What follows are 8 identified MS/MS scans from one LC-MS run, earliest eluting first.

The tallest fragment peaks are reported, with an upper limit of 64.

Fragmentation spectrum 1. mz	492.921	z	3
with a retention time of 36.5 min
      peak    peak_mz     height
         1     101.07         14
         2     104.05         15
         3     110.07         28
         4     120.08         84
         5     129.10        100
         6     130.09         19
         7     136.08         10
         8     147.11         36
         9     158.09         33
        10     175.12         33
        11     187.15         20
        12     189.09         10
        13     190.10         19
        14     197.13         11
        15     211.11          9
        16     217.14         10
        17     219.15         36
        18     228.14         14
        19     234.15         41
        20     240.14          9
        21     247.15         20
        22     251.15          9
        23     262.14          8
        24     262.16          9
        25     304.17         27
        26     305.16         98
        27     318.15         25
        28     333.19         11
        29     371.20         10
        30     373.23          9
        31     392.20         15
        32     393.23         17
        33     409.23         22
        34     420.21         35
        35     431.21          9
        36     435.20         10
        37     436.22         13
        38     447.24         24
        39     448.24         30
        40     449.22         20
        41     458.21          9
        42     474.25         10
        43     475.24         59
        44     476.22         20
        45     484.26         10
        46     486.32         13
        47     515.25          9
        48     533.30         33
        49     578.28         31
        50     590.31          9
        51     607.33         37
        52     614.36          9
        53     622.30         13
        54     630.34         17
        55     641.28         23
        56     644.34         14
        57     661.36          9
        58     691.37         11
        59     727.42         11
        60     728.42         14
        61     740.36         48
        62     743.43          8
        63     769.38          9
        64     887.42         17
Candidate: [Gln->pyro-Glu]-QLVNHGHIM[Oxidation]VDSK
Match confidence: 0.90
Calculated mass: 1475.7191 Da
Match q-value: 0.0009
Residues the ladder does not order: Q1-H7, I8-M9, V10-D11
Ion assignments: 147.11 (y1); 234.15 (y2); 448.24 (y4); 769.38 (b7); 515.25 (b9++); 622.30 (b11++); 129.10 (y1-H2O); 130.09 (y1-NH3); 431.21 (y4-NH3); 197.13 (a2); 101.07 (Q immonium); 104.05 (M immonium); 110.07 (H immonium)

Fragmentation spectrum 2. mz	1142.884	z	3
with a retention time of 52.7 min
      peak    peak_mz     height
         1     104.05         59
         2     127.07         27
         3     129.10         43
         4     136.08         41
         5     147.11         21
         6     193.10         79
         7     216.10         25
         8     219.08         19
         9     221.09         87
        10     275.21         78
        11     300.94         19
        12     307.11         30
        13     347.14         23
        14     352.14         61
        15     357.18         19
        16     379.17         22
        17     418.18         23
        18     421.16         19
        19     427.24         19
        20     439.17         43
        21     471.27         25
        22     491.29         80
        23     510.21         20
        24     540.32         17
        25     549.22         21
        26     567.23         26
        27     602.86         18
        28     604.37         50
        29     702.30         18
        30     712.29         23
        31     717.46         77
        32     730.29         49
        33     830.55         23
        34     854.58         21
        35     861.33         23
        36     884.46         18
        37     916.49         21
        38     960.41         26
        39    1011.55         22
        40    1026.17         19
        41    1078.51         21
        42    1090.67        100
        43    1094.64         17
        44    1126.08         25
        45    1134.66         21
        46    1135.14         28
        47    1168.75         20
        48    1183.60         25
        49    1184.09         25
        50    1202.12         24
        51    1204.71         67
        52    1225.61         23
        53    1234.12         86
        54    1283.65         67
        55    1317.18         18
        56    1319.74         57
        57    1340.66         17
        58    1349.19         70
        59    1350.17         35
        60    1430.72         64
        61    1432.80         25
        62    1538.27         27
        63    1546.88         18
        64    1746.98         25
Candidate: GYMSQYMVTDNDKM[Oxidation]EANLDNPYILITDKK
Match confidence: 0.99
Calculated mass: 3425.5829 Da
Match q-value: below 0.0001
Residues the ladder does not order: G1-Y2, N11-D12, K13-A16, N17-L18, P21-Y22, T26-D27
Ion assignments: 147.11 (y1); 275.21 (y2); 491.29 (y4); 604.37 (y5); 717.46 (y6); 830.55 (y7); 1090.67 (y9); 1204.71 (y10); 602.86 (y10++); 1319.74 (y11); 1546.88 (y13); 1011.55 (y17++); 1126.08 (y19++); 1183.60 (y20++); 1234.12 (y21++); 1283.65 (y22++); 1430.72 (y24++); 1538.27 (y26++); 221.09 (b2); 352.14 (b3); 439.17 (b4); 567.23 (b5); 730.29 (b6); 861.33 (b7); 960.41 (b8); 129.10 (y1-H2O); 1202.12 (y21-CH4SO++); 1225.61 (y21-NH3++); 1340.66 (y23-NH3++); 421.16 (b4-H2O); 549.22 (b5-H2O); 712.29 (b6-H2O); 193.10 (a2); 702.30 (a6); 216.10 (SQ internal); 219.08 (MS internal); 347.14 (MSQ internal); 379.17 (SQY internal); 510.21 (YMSQ internal); 104.05 (M immonium); 136.08 (Y immonium)
Further peaks fit a co-eluting peptide: LGQQITQDYAGEKPVVLSVLK, 2+, precursor 1143.65. Ions: 427.24 (b4); 540.32 (b5); 854.58 (y8); 884.46 (b8); 1746.98 (y16)

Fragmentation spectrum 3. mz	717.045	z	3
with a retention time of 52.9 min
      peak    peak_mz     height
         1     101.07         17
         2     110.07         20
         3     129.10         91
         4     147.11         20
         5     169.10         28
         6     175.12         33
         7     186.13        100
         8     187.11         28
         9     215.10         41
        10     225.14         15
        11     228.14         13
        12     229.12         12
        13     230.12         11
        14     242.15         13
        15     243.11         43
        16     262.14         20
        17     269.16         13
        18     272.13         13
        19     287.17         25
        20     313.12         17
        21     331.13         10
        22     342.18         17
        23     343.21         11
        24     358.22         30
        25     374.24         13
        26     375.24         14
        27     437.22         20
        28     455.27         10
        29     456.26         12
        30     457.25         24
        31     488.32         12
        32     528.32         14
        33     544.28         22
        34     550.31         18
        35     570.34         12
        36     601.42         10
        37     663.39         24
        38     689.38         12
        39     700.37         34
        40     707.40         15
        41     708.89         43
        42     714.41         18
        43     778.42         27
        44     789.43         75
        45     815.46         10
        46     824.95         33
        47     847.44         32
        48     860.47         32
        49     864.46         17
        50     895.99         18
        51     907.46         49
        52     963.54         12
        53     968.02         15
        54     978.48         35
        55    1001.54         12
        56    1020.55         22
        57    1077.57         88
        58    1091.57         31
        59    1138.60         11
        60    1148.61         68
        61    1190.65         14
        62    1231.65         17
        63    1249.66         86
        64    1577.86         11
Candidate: VDGSAAAPTAGLHWTPELLDK
Match confidence: 0.99
Calculated mass: 2148.0851 Da
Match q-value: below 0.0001
Residues the ladder does not order: V1-D2, P8-L12, P16-L19
Ion assignments: 147.11 (y1); 262.14 (y2); 714.41 (y6); 815.46 (y7); 1001.54 (y8); 1138.60 (y9); 1577.86 (y14); 789.43 (y14++); 824.95 (y15++); 860.47 (y16++); 895.99 (y17++); 968.02 (y19++); 215.10 (b2); 272.13 (b3); 129.10 (y1-H2O); 187.11 (a2); 230.12 (SAA internal); 242.15 (AGL internal); 331.13 (DGSA internal); 110.07 (H immonium)
Further peaks fit a co-eluting peptide: GGQVLMFGVGGPDAK, 2+, precursor 716.88. Ions: 243.11 (b3); 455.27 (b5); 544.28 (y6); 700.37 (y8); 847.44 (y9); 978.48 (y10); 1091.57 (y11)

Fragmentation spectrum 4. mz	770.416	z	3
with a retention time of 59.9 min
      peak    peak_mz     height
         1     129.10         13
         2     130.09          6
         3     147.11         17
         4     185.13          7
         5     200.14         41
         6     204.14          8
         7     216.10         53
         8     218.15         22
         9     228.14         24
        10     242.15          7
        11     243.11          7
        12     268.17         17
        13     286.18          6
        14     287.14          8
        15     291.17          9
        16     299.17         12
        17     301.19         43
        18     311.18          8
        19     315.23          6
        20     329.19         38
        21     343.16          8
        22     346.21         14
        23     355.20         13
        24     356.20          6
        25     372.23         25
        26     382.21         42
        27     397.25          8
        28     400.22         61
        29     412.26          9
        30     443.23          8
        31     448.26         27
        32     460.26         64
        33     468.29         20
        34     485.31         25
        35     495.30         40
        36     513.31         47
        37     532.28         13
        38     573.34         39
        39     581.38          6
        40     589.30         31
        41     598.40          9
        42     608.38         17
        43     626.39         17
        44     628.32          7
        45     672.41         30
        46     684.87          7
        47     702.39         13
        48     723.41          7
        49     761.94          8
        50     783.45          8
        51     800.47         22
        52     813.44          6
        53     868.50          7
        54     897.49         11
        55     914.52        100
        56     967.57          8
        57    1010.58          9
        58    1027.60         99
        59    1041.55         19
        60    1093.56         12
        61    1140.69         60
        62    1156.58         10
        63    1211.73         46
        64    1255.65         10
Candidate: NIDLELEAGKFYTLLGPSGSGK
Match confidence: 0.90
Calculated mass: 2308.1951 Da
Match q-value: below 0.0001
Residues the ladder does not order: N1-I2, L4-L14, P17-S20
Ion assignments: 147.11 (y1); 204.14 (y2); 532.28 (y6); 589.30 (y7); 702.39 (y8); 1041.55 (y20++); 228.14 (b2); 343.16 (b3); 129.10 (y1-H2O); 130.09 (y1-NH3); 200.14 (a2)

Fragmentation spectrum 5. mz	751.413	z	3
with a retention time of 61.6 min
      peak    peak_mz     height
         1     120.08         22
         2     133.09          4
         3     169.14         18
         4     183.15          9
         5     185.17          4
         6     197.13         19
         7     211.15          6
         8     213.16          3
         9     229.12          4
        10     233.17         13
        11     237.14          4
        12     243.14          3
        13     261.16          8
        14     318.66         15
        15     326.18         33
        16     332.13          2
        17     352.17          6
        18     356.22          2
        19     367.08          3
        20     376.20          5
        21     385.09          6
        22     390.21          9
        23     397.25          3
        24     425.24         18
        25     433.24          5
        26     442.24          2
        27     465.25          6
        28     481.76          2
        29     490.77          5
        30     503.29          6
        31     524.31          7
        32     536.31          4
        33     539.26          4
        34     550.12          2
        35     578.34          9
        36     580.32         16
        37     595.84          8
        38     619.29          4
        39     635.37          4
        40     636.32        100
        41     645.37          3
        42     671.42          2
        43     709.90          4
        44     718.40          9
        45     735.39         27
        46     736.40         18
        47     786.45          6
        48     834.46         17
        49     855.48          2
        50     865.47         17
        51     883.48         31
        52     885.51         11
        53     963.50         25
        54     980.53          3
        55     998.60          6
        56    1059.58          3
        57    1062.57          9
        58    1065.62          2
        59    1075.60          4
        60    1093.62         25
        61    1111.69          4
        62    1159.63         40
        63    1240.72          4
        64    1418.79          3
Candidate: VHDILGTFPLPVEVVPYGSGR
Match confidence: 0.90
Calculated mass: 2251.2001 Da
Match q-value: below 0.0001
Residues the ladder does not order: V1-H2, G6-T7, G18-R21
Ion assignments: 376.20 (y4); 539.26 (y5); 636.32 (y6); 318.66 (y6++); 735.39 (y7); 834.46 (y8); 963.50 (y9); 1062.57 (y10); 1159.63 (y11); 580.32 (y11++); 237.14 (b2); 352.17 (b3); 465.25 (b4); 578.34 (b5); 736.40 (b7); 883.48 (b8); 442.24 (b8++); 980.53 (b9); 490.77 (b9++); 1093.62 (b10); 595.84 (b11++); 645.37 (b12++); 1418.79 (b13); 709.90 (b13++); 619.29 (y6-NH3); 718.40 (b7-H2O); 865.47 (b8-H2O); 433.24 (b8-H2O++); 481.76 (b9-H2O++); 1075.60 (b10-H2O); 855.48 (a8); 1065.62 (a10); 169.14 (PV-CO internal); 183.15 (PL-CO internal); 197.13 (PV internal); 211.15 (PL internal); 229.12 (DI internal); 326.18 (PVE internal); 425.24 (PVEV internal); 524.31 (PVEVV internal); 536.31 (PLPVE internal); 120.08 (F immonium)
Further peaks fit a co-eluting peptide: FIELIVDNPSLLK, 2+, precursor 750.95. Ions: 261.16 (b2); 390.21 (b3); 503.29 (b4); 671.42 (y6); 786.45 (y7); 885.51 (y8); 998.60 (y9); 1111.69 (y10); 1240.72 (y11)

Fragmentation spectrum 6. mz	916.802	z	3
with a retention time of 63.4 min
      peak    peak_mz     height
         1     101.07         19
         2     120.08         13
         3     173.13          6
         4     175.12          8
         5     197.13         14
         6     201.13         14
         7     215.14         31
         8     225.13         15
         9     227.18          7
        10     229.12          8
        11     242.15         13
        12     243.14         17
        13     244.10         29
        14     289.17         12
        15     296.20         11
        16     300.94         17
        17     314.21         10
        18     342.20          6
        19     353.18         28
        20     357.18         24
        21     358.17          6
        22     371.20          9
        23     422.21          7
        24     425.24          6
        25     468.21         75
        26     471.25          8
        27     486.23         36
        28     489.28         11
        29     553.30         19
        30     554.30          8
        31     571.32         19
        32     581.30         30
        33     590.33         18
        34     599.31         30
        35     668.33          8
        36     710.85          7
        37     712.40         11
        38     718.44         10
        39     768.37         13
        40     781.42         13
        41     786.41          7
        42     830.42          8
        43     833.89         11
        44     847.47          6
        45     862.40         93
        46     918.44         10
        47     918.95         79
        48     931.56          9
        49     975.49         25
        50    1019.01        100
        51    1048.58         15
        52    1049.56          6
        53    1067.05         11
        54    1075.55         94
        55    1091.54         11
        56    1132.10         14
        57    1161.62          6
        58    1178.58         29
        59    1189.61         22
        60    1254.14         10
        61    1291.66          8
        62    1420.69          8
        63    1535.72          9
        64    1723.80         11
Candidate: ELQDIISILGMDELSDEEKTTVNR
Match confidence: 0.99
Calculated mass: 2747.3535 Da
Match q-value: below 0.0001
Residues the ladder does not order: E1-L2, D16-E17, E18-K19, T21-V22
Ion assignments: 175.12 (y1); 289.17 (y2); 489.28 (y4); 590.33 (y5); 847.47 (y7); 1091.54 (y9); 1178.58 (y10); 1291.66 (y11); 710.85 (y12++); 768.37 (y13++); 833.89 (y14++); 1723.80 (y15); 862.40 (y15++); 918.95 (y16++); 975.49 (y17++); 1019.01 (y18++); 1075.55 (y19++); 1132.10 (y20++); 1189.61 (y21++); 243.14 (b2); 371.20 (b3); 486.23 (b4); 599.31 (b5); 712.40 (b6); 225.13 (b2-H2O); 353.18 (b3-H2O); 468.21 (b4-H2O); 581.30 (b5-H2O); 781.42 (b7-H2O); 215.14 (a2); 571.32 (a5); 173.13 (IS-CO internal); 201.13 (IS internal); 227.18 (II internal); 229.12 (DI internal); 242.15 (LQ internal); 244.10 (QD internal); 296.20 (IIS-H2O internal); 314.21 (IIS internal); 342.20 (DII internal); 357.18 (LQD internal); 358.17 (DEL internal); 101.07 (Q immonium)

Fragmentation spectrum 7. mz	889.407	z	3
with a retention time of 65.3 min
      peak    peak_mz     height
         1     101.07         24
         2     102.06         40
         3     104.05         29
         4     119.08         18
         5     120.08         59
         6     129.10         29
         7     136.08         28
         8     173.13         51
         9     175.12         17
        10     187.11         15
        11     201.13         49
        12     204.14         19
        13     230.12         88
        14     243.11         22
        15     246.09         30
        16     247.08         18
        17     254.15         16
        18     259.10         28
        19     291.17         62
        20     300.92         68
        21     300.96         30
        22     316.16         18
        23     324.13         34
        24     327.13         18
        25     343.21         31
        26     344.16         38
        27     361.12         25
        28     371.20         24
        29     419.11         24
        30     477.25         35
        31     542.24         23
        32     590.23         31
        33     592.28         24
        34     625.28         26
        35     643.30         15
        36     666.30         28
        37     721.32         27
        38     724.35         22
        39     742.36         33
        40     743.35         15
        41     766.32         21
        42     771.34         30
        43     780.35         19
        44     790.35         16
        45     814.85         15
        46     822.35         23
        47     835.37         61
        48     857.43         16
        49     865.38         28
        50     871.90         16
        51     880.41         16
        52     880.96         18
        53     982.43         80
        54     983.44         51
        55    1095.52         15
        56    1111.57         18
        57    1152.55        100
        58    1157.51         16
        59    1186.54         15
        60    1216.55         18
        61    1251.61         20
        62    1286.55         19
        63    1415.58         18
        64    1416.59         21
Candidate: ISDFGMDVYEEEVGLFNEDWSGK
Match confidence: 0.99
Calculated mass: 2665.1530 Da
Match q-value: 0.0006
Residues the ladder does not order: I1-S2, F4-D7, Y9-E10, G22-K23
Ion assignments: 204.14 (y2); 291.17 (y3); 477.25 (y4); 592.28 (y5); 721.32 (y6); 835.37 (y7); 982.43 (y8); 1095.52 (y9); 1152.55 (y10); 1251.61 (y11); 201.13 (b2); 316.16 (b3); 766.32 (b7); 865.38 (b8); 1157.51 (b10); 1286.55 (b11); 1415.58 (b12); 129.10 (y1-H2O); 187.11 (y2-NH3); 173.13 (a2); 102.06 (E immonium); 104.05 (M immonium); 120.08 (F immonium); 136.08 (Y immonium); 1416.59 (b12 isotope)

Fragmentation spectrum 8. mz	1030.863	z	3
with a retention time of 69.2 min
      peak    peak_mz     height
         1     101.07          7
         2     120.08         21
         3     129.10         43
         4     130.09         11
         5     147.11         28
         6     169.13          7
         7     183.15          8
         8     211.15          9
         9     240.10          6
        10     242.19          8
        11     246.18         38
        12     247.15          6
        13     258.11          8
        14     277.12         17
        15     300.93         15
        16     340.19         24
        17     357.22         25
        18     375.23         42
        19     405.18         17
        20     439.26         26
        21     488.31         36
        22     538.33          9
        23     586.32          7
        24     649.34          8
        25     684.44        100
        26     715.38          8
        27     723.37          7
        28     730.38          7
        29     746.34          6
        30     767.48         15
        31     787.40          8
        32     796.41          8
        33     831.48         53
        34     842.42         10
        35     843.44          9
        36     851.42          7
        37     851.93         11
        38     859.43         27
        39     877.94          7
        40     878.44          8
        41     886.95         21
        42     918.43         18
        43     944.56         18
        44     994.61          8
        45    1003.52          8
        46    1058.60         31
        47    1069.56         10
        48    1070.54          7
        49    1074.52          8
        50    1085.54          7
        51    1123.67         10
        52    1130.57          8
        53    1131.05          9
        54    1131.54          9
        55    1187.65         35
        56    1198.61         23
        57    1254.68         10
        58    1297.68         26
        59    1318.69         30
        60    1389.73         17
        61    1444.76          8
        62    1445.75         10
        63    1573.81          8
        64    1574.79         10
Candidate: IKESTGNEPLEVFEQAMENIM[Oxidation]PVLEVK
Match confidence: 0.99
Calculated mass: 3089.5301 Da
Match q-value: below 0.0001
Residues the ladder does not order: I1-K2, E3-N7, P9-L10, P22-V23
Ion assignments: 147.11 (y1); 246.18 (y2); 375.23 (y3); 488.31 (y4); 684.44 (y6); 831.48 (y7); 944.56 (y8); 1058.60 (y9); 1187.65 (y10); 1318.69 (y11); 1389.73 (y12); 242.19 (b2); 730.38 (b7); 859.43 (b8); 1069.56 (b10); 1198.61 (b11); 1297.68 (b12); 649.34 (b12++); 1444.76 (b13); 1573.81 (b14); 787.40 (b14++); 886.95 (b16++); 1130.57 (b20++); 129.10 (y1-H2O); 130.09 (y1-NH3); 357.22 (y3-H2O); 767.48 (y7-CH4SO); 994.61 (y9-CH4SO); 842.42 (b15-H2O++); 877.94 (b16-H2O++); 878.44 (b16-NH3++); 183.15 (PL-CO internal); 211.15 (PL internal); 240.10 (EQ-H2O internal); 247.15 (VF internal); 258.11 (EQ internal); 277.12 (FE internal); 340.19 (EPL internal); 405.18 (FEQ internal); 439.26 (PLEV internal); 538.33 (PVLEV internal); 715.38 (PLEVFE internal); 101.07 (Q immonium); 120.08 (F immonium)

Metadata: Conditions of this sample: material: bacterial cells; medium: meat simulation medium; time: exponential growth phase. The enzyme used for digestion was trypsin. Spectra were recorded on Q Exactive HF-X using HCD fragmentation.